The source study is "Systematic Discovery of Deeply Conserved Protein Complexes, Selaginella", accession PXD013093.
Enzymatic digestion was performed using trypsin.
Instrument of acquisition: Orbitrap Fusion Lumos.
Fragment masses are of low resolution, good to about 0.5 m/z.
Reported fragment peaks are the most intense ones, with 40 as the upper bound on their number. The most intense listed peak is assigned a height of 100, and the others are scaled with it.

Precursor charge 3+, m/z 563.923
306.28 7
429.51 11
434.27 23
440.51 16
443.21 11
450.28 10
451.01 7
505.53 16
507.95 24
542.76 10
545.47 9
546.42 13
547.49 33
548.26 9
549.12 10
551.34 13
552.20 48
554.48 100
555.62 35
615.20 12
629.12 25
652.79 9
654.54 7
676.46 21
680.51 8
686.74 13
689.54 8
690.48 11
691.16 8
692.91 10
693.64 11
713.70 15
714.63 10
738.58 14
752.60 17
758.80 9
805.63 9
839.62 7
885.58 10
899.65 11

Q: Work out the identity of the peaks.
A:
ion	m/z
y2+	306.28
y3+	434.27
b7++	443.21
b8++	507.95
y4+	547.49
b10++	629.12
y5+	676.46
y10++	680.51
b11++	692.91
b6+	738.58
y11++ or b12++	758.80
y6+	805.63
b7+	885.58

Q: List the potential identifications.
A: SSRDEYFEELQMR (high)

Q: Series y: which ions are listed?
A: y2, y3, y4, y5, y6 and y10.